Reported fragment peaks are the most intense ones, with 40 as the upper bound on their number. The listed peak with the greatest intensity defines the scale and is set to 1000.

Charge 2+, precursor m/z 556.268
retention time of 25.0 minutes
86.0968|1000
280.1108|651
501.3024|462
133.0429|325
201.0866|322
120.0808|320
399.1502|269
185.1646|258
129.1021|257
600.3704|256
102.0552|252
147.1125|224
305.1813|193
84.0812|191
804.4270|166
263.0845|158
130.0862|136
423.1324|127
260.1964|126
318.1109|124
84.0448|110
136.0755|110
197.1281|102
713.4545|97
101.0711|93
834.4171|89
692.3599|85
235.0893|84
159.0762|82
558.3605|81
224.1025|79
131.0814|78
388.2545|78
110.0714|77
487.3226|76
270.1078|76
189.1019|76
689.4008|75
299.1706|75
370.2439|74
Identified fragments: {"147.11": "y1 +K", "260.20": "y2 +L", "388.25": "y3 +Q", "487.32": "y4 +V", "558.36": "y5 +A", "689.40": "y6 +M", "804.43": "y7 +D", "423.13": "b3 +C[Carbamidomethyl]FD", "129.10": "y1-H2O", "130.09": "y1-NH3", "370.24": "y3-H2O", "133.04": "a1", "280.11": "a2", "299.17": "int(AVQ)", "318.11": "int(DMA)", "84.04": "imm. Q-NH3", "84.08": "imm. K-NH3", "86.10": "imm. L/I", "101.07": "imm. Q", "120.08": "imm. F"}
Possible identities:
  C[Carbamidomethyl]FDMAVQLK - 99%
Modifications: carbamidomethylation on C1; Cleavages seen: 7 of 8; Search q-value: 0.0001; Organism: Coprothermobacter proteolyticus; Precursor neutral mass: 1110.521 Da; Residues whose order the peaks leave open: C1-F2

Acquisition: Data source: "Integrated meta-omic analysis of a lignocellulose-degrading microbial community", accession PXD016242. The sample: organism: SEM1b microbial consortium (Ruminiclostridium thermocellum, Coprothermobacter proteolyticus, Methanothermobacter thermautotrophicus and others); material: cells from culture; medium: spruce cellulose medium; time: 13 h. Peptides were generated by digestion with trypsin. Run on Q Exactive, fragmented with HCD.